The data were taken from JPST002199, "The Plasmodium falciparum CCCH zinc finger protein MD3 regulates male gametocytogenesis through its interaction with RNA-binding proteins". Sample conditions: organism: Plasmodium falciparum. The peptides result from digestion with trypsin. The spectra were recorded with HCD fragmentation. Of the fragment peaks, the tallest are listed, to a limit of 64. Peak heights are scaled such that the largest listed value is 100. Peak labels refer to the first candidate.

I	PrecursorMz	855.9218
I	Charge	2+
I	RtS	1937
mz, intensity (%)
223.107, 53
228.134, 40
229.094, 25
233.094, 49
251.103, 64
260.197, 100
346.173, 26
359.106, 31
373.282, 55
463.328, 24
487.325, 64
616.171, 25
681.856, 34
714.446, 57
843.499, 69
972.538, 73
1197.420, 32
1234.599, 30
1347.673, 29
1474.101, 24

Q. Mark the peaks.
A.
m/z 260.20: y2 +LK
m/z 373.28: y3 +I
m/z 487.33: y4 +N
m/z 714.45: y6 +NI
m/z 843.50: y7 +E
m/z 972.54: y8 +E
m/z 1347.67: y11 +NNM(ox)
m/z 251.10: b2 +YS
m/z 233.09: b2-H2O
m/z 346.17: b3-H2O
m/z 223.11: a2
m/z 228.13: LN internal
m/z 229.09: NN internal

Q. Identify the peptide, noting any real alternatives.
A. {"YSLNNM(ox)EENINILK": "very strong, 99%"}